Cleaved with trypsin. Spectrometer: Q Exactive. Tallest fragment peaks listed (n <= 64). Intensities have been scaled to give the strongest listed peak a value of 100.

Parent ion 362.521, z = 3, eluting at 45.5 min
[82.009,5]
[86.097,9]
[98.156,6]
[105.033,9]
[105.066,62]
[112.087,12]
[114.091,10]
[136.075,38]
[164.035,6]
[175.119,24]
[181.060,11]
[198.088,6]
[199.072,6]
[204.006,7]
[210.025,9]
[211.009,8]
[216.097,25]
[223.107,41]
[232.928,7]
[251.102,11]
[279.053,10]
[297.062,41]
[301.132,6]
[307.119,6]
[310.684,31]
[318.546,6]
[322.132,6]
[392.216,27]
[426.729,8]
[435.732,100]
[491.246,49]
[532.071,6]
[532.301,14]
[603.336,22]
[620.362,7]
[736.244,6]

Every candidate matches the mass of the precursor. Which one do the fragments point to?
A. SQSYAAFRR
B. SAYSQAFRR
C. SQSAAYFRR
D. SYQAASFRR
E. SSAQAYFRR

SQSYAAFRR (A). Matches (b and y ions) = 6 for A, 1 for B, 4 for C, 2 for D and 1 for E.

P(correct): 99%
What each peak is: 112.087 [imm. R-NH3], 136.075 [imm. Y], 175.119 [y1], 198.088 [b2-H2O], 199.072 [b2-NH3], 216.097 [b2], 223.107 [internal SY-CO], 251.102 [internal SY], 310.684 [y5 2+], 392.216 [y6 2+], 426.729 [y7-H2O 2+], 435.732 [y7 2+], 491.246 [y8-NH3 2+], 532.301 [y4-NH3], 603.336 [y5-NH3], 620.362 [y5]